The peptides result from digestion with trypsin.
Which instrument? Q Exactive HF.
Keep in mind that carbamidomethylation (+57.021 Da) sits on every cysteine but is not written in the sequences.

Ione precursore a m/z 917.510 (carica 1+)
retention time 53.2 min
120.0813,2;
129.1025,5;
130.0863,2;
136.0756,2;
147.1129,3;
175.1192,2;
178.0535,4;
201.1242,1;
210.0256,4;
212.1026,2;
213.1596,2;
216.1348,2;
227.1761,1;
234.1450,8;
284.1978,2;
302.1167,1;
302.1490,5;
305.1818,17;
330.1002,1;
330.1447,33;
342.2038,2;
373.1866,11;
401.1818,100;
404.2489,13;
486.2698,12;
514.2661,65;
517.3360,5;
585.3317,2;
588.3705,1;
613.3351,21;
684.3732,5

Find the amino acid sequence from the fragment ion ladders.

The precursor's neutral mass is 916.503 Da, given m/z 917.510 and charge 1+.

y ions in order from the C-terminus, measured from water plus a proton (19.018):
y1 147.1129: +128.0951 = K
y2 234.1450: +87.0321 = S
y3 305.1818: +71.0368 = A
y4 404.2489: +99.0671 = V
y5 517.3360: +113.0871 = L/I
y6 588.3705: +71.0345 = A
What is left from the last y ion to MH+: 329.14 = an unread stretch

Start at 1.007 (a proton) and follow the b series from the N-terminus:
b(n) 330.1447: +329.1374 = an unread stretch
b(n) 401.1818: +71.0371 = A
b(n) 514.2661: +113.0843 = L/I
b(n) 613.3351: +99.0690 = V
b(n) 684.3732: +71.0381 = A
From the end of the b ladder to the whole peptide (MH+, less water): 215.13 = a gap that fits K + S (order open)

Combined: <gap 329.1374>ALVASK. These steps give only the mass of each gap. L is written for L/I.

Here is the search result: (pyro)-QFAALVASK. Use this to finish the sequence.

329.1374 = (pyro)-QFA (calculated 329.138)
Peptide mass: 916.502 Da (calculated).

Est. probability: 0.99
Fragment annotation: y1 147.11; y2 234.15; y3 305.18; y4 404.25; y5 517.34; y6 588.37; b3 330.14; b4 401.18; b5 514.27; b6 613.34; b7 684.37; y1-H2O 129.10; y2-H2O 216.13; a3 302.15; a4 373.19; a5 486.27; internal LV 213.16; internal ALV 284.20; immonium F 120.08